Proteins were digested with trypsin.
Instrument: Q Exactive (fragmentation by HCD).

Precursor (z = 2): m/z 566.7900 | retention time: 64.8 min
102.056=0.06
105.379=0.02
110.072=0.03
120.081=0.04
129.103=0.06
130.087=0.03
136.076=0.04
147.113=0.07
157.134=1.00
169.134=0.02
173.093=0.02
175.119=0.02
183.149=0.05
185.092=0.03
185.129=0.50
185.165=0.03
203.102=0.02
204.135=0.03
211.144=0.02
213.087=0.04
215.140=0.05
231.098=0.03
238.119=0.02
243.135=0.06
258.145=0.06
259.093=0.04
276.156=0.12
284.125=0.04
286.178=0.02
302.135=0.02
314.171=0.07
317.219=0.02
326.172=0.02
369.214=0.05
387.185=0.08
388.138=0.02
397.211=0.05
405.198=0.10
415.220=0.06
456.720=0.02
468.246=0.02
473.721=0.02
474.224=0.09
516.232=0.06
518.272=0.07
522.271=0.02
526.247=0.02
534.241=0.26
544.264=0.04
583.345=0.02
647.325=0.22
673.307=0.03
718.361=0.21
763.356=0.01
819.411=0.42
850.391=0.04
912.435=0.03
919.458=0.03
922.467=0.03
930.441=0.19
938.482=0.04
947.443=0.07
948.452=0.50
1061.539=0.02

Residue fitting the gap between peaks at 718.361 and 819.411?
Measured gap 101.050 versus residue mass 101.048: a match to threonine (T).

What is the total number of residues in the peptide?
10 residues long.

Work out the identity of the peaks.
y1 (147.113) | y2 (276.156) | y3 (405.198) | y4 (534.241) | y5 (647.325) | y6 (718.361) | y7 (819.411) | y8 (948.452) | y9 (1061.539) | b2 (185.129) | b3 (314.171) | b4 (415.220) | y1-H2O (129.103) | y1-NH3 (130.087) | y2-H2O (258.145) | y3-H2O (387.185) | y4-H2O (516.232) | y8-H2O (930.441) | y9-H2O(2+) (522.271) | b4-H2O (397.211) | b5-H2O (468.246) | a2 (157.134) | a3 (286.178) | int(TA) (173.093) | int(ET-CO) (203.102) | int(ET-H2O) (213.087) | int(LE-CO) (215.140) | int(ET) (231.098) | int(LE) (243.135) | int(EE) (259.093) | int(ETA-H2O) (284.125) | int(ETA) (302.135) | int(EEE) (388.138) | imm E (102.056)

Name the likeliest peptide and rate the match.
- ALETAIEEEK, probability 99%

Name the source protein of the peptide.
ATP synthase subunit b (ATP5PB, A0A8V1A4N7, Gallus gallus), residues 146 to 155.

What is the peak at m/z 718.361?
m/z 718.361 represents y6, namely the last 6 residues (AIEEEK), charge 1+.

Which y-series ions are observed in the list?
y1, y2, y3, y4, y5, y6, y7, y8 and y9.

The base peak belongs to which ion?
That's a2 at m/z 157.134, in other words the first 2 residues (AL), charge 1+, minus CO.